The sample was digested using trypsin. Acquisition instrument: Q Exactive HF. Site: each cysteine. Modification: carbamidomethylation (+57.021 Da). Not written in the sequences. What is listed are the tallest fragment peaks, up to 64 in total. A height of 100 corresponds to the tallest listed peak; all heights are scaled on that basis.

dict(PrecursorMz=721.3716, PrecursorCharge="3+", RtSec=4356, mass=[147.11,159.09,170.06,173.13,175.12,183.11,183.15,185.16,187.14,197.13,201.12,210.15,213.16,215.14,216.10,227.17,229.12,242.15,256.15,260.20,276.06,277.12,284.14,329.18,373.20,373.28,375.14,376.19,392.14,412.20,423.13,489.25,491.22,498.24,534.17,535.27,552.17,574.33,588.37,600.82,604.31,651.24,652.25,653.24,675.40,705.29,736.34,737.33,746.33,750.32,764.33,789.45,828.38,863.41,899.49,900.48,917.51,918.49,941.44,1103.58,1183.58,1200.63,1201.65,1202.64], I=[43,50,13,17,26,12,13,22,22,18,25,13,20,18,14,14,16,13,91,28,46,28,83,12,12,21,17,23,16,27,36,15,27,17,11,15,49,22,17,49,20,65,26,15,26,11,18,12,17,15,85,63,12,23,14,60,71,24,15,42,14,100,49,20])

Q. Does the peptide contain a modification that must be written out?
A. None to report.

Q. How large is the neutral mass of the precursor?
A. By the relation M = (m/z − 1.00728) × 3, M is 2161.093 Da.

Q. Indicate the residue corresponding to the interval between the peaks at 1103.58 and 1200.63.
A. A residue mass of 97.05, that of proline (P), matches the observed gap of 97.05.

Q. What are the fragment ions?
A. y1 +K = 147.11; y2 +L = 260.20; y3 +L = 373.28; y3^2+ = 187.14; y5 +SQ = 588.37; y6 +S = 675.40; y7 +N = 789.45; y8 +Q = 917.51; y9 +W = 1103.58; y10 +P = 1200.63; y10^2+ = 600.82; b2 +CD = 276.06; b3 +F = 423.13; b4 +E = 552.17; b5 +V = 651.24; b6 +L = 764.33; b7 +V = 863.41; y8-18 = 899.49; y8-17 = 900.48; b4-18 = 534.17; b6-18 = 746.33; internal VL-28 = 185.16; internal VP = 197.13; internal EV-28 = 201.12; internal VL = 213.16; internal SQ = 216.10; internal LL = 227.17; internal EV = 229.12; internal QL = 242.15; internal PW-28 = 256.15; internal PW = 284.14; internal SQL = 329.18; internal FEV = 376.19; internal DFE = 392.14; imm W = 159.09

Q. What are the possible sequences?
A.
1) CDFEVLVVPWQNSSQLLK [very high]

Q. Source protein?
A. Cystatin-M (CST6, Q15828), residues 126 to 143.